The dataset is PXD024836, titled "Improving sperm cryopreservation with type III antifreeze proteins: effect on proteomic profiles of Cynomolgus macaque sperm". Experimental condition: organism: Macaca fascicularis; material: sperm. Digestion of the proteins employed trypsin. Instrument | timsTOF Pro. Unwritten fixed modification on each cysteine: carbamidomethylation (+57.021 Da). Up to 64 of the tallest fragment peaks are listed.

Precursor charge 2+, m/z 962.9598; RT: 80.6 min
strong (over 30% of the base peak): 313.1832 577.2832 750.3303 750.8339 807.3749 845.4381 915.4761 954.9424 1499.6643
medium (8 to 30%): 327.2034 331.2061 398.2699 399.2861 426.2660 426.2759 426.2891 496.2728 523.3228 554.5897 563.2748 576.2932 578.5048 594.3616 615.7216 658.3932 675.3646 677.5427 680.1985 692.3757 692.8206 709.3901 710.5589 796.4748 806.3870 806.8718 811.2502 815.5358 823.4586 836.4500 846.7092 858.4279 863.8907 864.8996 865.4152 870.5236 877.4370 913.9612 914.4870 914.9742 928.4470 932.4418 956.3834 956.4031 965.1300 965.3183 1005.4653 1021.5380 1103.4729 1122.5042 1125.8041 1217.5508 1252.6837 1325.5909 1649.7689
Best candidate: VVNLPADLFNS(+79.97)VMNVGR
Conf.: fairly high, 95%
Could also be: none found
PTMs: phosphorylation on S11; Elemental formula: C81H134N23O27PS; Precursor mass error: -11.8 ppm; Backbone bonds with an ion: 11 of 16; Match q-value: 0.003; Observed mass: 1923.905 Da
Ion assignments:
b3 313.1832
internal VNL 327.2034
y3 331.2061
b4 426.2759
b5 523.3228
y5 576.2932
b6 594.3616
y6 675.3646
y12-H2O^2+ 692.8206
b7 709.3901
y13^2+ 750.3303
y13^2+ iso1 750.8339
y14^2+ 806.8718
y8-H3PO4 858.4279
y15^2+ 863.8907
y8 956.4031
y9 1103.4729
y13 1499.6643